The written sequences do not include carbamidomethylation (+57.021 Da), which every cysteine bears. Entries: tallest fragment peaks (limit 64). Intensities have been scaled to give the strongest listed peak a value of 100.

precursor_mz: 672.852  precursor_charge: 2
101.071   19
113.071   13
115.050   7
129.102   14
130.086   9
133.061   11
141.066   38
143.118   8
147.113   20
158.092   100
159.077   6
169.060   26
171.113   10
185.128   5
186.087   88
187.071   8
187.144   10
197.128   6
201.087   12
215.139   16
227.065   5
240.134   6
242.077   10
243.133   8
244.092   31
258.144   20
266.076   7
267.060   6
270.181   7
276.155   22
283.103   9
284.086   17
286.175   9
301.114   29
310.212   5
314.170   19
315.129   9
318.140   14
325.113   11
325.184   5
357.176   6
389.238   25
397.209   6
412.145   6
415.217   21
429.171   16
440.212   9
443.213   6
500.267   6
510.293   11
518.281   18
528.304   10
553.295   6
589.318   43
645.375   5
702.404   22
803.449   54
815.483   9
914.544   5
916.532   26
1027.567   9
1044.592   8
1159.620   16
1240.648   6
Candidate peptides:
1. NADQLTIAEIEK	99%
Modifications: none
Theoretical neutral mass: 1343.6933 Da
Explained intensity: 77%
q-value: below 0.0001
Source protein: Dihydrolipoyllysine-residue succinyltransferase (L490_3436, A0ABR4REN2)
Location: 157-168
Measured neutral mass: 1343.689 Da
Ion assignments:
* 158.092 = a2
* 186.087 = b2
* 803.449 = y7
* 589.318 = y5
* 244.092 = internal DQ
* 301.114 = b3
* 169.060 = b2-NH3
* 916.532 = y8
* 389.238 = y3
* 276.155 = y2
* 702.404 = y6
* 415.217 = internal TIAE
* 258.144 = y2-H2O
* 147.113 = y1
* 101.071 = Q immonium
* 314.170 = internal IAE
* 518.281 = y4
* 284.086 = b3-NH3
* 215.139 = internal LT
* 429.171 = b4
* 1159.620 = y10
* 129.102 = y1-H2O
* 201.087 = internal AE
* 187.144 = internal LT-CO
* 130.086 = y1-NH3
* 286.175 = internal TIA
* 315.129 = internal ADQ
* 283.103 = b3-H2O
* 1027.567 = y9-NH3
* 243.133 = internal EI
* 1044.592 = y9
* 187.071 = internal AD
* 412.145 = b4-NH3
* 197.128 = internal LT-H2O
* 443.213 = internal AEIE
* 357.176 = internal DQL
* 159.077 = internal AD-CO
* 500.267 = y4-H2O
* 185.128 = internal IA

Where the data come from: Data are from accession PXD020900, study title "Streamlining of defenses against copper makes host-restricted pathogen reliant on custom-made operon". Sample source (organism): Bordetella bronchiseptica. Sample details: material: cells; medium: Stainer-Scholte medium. The enzyme used for digestion was trypsin. Mass spectrometer: Q Exactive.